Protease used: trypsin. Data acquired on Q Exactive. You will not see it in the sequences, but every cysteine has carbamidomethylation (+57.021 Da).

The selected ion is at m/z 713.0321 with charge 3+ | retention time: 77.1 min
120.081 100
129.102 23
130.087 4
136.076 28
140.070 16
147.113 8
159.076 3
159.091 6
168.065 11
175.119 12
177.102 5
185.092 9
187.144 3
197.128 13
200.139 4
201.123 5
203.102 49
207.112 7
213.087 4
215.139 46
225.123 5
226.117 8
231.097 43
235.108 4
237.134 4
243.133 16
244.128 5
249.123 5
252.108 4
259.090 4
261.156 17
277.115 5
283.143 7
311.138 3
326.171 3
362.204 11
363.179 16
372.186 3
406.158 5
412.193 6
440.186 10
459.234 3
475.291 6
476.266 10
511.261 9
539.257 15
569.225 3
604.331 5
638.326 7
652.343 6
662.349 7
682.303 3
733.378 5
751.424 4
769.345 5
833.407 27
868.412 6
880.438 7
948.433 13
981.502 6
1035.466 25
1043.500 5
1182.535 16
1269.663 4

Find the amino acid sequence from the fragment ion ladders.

The precursor at m/z 713.0321, charge 3+, has a neutral mass of 2136.074 Da.

With water plus a proton (19.018) as the starting point, the y ladder from the C-terminus reads:
y1 147.113: +128.095 = K
y2 261.156: +114.043 = N
y3 362.204: +101.048 = T
y4 475.291: +113.087 = L/I
y5 604.331: +129.040 = E
y6 733.378: +129.047 = E
y7 880.438: +147.060 = F
y8 1043.500: +163.062 = Y
y10 1269.663: +226.163 = maybe L/I + L/I
Delta mass, final y ion to intact peptide (MH+): 867.42 = a gap that this step does not resolve

From a start of one proton (1.007), the b ions read from the N-terminal end:
b2 231.097: +230.090 = perhaps E + T, or M + V (order unknown)
b? 769.345: +538.248 = a gap that this step does not resolve
b? 868.412: +99.067 = V
b? 981.502: +113.090 = L/I

Across the two ladders, b 981.502 to the complement of y 1043.500: 113.09 = L/I

These singly charged ions give only part of the sequence: <230.090><538.248>VLLYFEELTNK. Each L may be isoleucine.

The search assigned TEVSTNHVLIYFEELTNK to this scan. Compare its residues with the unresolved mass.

TE weighs 230.090, for the gap of 230.090.
VSTNH weighs 538.250, for the gap of 538.248.
Peptide mass: 2136.074 Da (calculated).

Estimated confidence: secure
Explained peaks: 120.08 [imm. F]; 129.10 [y1-H2O+]; 130.09 [y1-NH3+]; 136.08 [imm. Y]; 147.11 [y1+]; 187.14 [int(LT-CO)]; 197.13 [int(LT-H2O)]; 203.10 [a2+]; 213.09 [b2-H2O+]; 215.14 [int(LT)]; 225.12 [int(EL-H2O)]; 231.10 [b2+]; 237.13 [int(HV)]; 243.13 [int(EL)]; 244.13 [y2-NH3+]; 252.11 [int(NH)]; 259.09 [int(EE)]; 261.16 [y2+]; 283.14 [int(YF-CO)]; 311.14 [int(YF)]; 362.20 [y3+]; 406.16 [int(FEE)]; 440.19 [int(STNH)]; 475.29 [y4+]; 569.23 [int(YFEE)]; 604.33 [y5+]; 733.38 [y6+]; 769.35 [b7+]; 868.41 [b8+]; 880.44 [y7+]; 981.50 [b9+]; 1043.50 [y8+]; 1269.66 [y10+]